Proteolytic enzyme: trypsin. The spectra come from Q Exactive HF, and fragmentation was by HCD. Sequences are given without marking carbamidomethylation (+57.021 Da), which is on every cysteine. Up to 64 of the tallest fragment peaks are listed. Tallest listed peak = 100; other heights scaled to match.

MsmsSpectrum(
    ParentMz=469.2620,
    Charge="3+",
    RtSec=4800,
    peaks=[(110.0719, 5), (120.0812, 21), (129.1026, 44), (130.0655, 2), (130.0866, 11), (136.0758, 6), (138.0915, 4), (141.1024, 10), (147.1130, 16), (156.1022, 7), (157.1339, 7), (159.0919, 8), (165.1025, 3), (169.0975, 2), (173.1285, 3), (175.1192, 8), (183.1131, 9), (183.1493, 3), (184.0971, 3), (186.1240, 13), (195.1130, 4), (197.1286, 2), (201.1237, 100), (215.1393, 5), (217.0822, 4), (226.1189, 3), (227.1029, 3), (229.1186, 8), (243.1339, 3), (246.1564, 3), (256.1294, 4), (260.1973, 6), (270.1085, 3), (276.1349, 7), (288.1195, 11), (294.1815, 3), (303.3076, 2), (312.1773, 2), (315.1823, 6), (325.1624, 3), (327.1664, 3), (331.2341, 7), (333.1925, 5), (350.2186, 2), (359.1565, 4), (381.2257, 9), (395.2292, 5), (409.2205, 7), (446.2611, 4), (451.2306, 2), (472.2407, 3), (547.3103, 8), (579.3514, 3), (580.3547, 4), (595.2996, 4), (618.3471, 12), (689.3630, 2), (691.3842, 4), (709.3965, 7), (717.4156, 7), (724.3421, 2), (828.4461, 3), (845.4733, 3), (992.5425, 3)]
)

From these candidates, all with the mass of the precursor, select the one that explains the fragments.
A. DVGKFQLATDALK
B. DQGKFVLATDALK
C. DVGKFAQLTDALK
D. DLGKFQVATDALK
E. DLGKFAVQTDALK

Selected: D, DLGKFQVATDALK. Matched b and y ions per candidate: 6 for A, 6 for B, 5 for C, 11 for D and 8 for E.

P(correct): 99%
Peak annotations: 120.0812 [immonium F] | 129.1026 [y1-H2O+] | 130.0866 [y1-NH3+] | 147.1130 [y1+] | 186.1240 [int GK] | 201.1237 [a2+] | 217.0822 [int TD] | 229.1186 [b2+] | 260.1973 [y2+] | 270.1085 [int ATD-H2O] | 276.1349 [int FQ] | 288.1195 [int ATD] | 331.2341 [y3+] | 333.1925 [int GKF] | 359.1565 [int ATDA] | 446.2611 [y4+] | 547.3103 [y5+] | 618.3471 [y6+] | 689.3630 [b6+] | 717.4156 [y7+] | 828.4461 [y8-NH3+] | 845.4733 [y8+] | 992.5425 [y9+]